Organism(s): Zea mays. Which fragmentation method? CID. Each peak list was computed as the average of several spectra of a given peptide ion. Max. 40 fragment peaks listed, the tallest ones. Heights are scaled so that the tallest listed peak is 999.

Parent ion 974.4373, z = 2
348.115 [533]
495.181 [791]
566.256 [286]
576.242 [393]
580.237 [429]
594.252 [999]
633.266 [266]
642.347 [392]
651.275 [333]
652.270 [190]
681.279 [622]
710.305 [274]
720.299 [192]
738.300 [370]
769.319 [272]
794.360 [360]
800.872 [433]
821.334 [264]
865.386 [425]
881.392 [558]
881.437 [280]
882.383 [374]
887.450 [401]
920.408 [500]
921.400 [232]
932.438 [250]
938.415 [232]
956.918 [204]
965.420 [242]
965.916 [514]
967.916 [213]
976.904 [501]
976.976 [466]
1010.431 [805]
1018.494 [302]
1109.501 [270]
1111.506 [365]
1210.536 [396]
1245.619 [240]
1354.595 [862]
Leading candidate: SMEFVGSTVESLTM[Oxidation]EER, probability 0.99
Molecular formula: C80H130N20O32S2; Calculated monoisotopic mass: 1946.8601 Da; Bond coverage: 12 of 16
Ions assigned: 348.12 (b3), 495.18 (b4), 566.26 (a5), 576.24 (b5-H2O), 580.24 (y4), 594.25 (b5), 633.27 (b6-H2O), 651.28 (b6), 652.27 (b6 isotope), 681.28 (y5), 710.31 (a7), 720.30 (b7-H2O), 738.30 (b7), 794.36 (y6), 800.87 (y14++), 821.33 (b8-H2O), 865.39 (y15++), 881.39 (y7), 882.38 (y7 isotope), 920.41 (b9-H2O), 921.40 (b9-H2O isotope), 938.42 (b9), 965.42 (p-H2O++), 965.92 (p-NH3++), 1010.43 (y8), 1109.50 (y9), 1210.54 (y10), 1354.60 (y12)